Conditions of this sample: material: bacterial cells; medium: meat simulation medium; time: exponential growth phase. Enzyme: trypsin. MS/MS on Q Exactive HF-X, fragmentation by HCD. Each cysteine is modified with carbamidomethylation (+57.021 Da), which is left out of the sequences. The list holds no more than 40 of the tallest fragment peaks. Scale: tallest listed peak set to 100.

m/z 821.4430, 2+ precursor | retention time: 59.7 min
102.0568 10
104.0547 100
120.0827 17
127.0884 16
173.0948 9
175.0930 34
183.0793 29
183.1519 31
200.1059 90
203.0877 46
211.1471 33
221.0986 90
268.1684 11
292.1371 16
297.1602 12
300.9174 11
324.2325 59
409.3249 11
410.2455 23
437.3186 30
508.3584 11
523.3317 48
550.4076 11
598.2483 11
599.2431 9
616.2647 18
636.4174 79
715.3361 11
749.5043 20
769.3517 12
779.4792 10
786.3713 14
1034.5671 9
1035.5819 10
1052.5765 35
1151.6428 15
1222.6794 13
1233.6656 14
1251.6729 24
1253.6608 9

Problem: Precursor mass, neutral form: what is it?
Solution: Subtract 1.00728 from the m/z and multiply the result by 2: 1640.871 Da.

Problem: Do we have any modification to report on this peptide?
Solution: No.

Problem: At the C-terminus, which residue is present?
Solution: Residue: alanine (A).

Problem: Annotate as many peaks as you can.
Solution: y2 221.0986, y3 292.1371, b2 200.1059, b3 297.1602, b4 410.2455, b5 523.3317, b6 636.4174, b7 749.5043, b12 1251.6729, y2-H2O 203.0877, b2-NH3 183.0793, b12-H2O 1233.6656, internal PI-CO 183.1519, internal PI 211.1471, internal PIL 324.2325, internal PILI 437.3186, internal PILIL 550.4076, imm. E 102.0568, imm. M 104.0547

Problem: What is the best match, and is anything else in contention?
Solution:
1) AQPILILNDGSEVAMA - very high, 99%